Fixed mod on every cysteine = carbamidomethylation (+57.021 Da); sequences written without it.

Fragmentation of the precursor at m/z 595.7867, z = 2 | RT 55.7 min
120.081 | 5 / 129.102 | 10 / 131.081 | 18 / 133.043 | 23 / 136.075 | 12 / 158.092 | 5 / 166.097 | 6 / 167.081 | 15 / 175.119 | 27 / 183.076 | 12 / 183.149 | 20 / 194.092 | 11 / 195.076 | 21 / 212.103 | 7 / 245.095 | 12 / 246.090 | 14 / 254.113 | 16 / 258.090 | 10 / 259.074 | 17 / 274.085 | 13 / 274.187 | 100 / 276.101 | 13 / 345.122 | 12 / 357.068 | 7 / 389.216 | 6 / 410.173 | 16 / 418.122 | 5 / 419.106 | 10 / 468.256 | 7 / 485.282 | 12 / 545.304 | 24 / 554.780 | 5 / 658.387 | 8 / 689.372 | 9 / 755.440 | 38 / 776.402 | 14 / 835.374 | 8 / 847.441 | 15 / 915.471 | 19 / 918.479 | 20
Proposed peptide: QM[Oxidation]CPIGVDVR, firm, 99%
Modifications: oxidation on M2
Molecular formula: C48H83N15O16S2
Calculated monoisotopic mass: 1189.5584 Da
Share of listed intensity explained: 50%
From protein: Peroxidase 45 (PER45, Q96522)
Protein positions: 230-239
Order not shown by the fragments: Q1-M2, G6-V7
Fragment assignments:
Imm-C(cam) 133.043
y1-NH3+ 158.092
y1+ 175.119
b2-CH4SO+ 212.103
b2-H2O+ 258.090
b2-NH3+ 259.074
y2+ 274.187
b2+ 276.101
y3+ 389.216
b3-H2O+ 418.122
b3-NH3+ 419.106
y5+ 545.304
y6+ 658.387
y7+ 755.440
y8+ 915.471

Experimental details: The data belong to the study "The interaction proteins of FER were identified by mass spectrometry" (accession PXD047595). The sample under study is from Arabidopsis thaliana. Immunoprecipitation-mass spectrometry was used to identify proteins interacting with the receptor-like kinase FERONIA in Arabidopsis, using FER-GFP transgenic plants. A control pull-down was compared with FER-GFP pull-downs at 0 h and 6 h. Proteins were cut into peptides with trypsin. Mass spectrometer Q Exactive Plus, fragmentation HCD.